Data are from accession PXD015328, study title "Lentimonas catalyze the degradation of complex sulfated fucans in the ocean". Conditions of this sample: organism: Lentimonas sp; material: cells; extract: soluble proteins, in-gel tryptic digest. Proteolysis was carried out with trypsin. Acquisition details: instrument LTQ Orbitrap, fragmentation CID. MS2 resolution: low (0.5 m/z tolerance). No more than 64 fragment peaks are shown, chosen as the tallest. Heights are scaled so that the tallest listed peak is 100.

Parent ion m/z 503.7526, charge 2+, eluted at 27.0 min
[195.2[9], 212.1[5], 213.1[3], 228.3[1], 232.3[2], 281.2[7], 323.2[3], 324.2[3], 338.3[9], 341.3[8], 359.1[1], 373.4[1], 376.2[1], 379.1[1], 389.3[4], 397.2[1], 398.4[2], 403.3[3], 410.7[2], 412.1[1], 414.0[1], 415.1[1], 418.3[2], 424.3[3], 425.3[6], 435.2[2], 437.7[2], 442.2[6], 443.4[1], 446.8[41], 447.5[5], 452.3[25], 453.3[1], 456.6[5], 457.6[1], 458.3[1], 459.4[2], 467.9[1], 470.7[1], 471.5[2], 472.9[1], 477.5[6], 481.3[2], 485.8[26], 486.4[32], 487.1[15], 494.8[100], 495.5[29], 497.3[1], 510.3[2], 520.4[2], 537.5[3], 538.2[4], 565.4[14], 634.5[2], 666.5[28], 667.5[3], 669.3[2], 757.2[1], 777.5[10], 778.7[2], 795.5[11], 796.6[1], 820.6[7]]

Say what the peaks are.
b2-NH3	195.2
b2	212.1
b3-H2O	323.2
b3-NH3	324.2
y2	338.3
b3	341.3
y6++	398.4
b4-H2O	424.3
b4-NH3	425.3
b4	442.2
b4 isotope	443.4
y7++	446.8
y3	452.3
y3 isotope	453.3
prec-H2O++	494.8
b5-H2O	537.5
y4	565.4
y5	666.5
y5 isotope	667.5
b6	669.3
y6-H2O	777.5
y6-H2O isotope	778.7
y6	795.5
y6 isotope	796.6

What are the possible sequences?
NPETINYR - near certain

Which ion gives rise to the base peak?
The signal at m/z 494.8 is annotated prec-H2O++: the whole peptide after loss of water.

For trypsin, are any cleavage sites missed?
No, none.